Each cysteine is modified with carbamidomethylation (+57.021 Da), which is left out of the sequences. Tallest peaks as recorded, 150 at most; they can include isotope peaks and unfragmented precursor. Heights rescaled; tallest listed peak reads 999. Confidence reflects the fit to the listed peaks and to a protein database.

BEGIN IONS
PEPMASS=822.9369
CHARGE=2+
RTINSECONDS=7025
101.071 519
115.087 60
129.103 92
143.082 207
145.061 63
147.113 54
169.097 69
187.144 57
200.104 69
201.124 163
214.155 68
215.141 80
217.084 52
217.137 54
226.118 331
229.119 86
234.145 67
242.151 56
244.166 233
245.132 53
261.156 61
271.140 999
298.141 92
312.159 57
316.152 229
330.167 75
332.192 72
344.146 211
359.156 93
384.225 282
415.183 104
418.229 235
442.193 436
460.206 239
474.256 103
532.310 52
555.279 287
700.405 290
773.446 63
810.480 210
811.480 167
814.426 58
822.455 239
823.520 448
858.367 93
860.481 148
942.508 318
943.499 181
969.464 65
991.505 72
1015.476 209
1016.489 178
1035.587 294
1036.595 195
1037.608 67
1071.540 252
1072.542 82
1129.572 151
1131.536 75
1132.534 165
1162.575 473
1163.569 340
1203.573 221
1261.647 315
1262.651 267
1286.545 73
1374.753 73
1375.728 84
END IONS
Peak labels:
Imm-Q 101.071
a2 115.087
y1-H2O 129.103
b2 143.082
y1 147.113
y2 244.166
b3 271.140
VTE-H2O internal 312.159
VTE internal 330.167
b4 384.225
y4 474.256
y7 773.446
prec-NH3++ 814.426
y8 860.481
y9 991.505
y11 1162.575
y11 M+1 1163.569
y12 1261.647
y12 M+1 1262.651
y13 1374.753
Peptide matches:
  AAQIVGNMSSLVTEPK 0.99
Elemental formula: C70H121N19O24S | Monoisotopic mass: 1643.8553 Da | Precursor mass error: +2.4 ppm | Share of listed intensity explained: 38% | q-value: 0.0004 | Order not fixed by the main ion series: G6-N7, S10-V12, T13-E14

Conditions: Protease for the digest: trypsin. Which instrument? Q Exactive.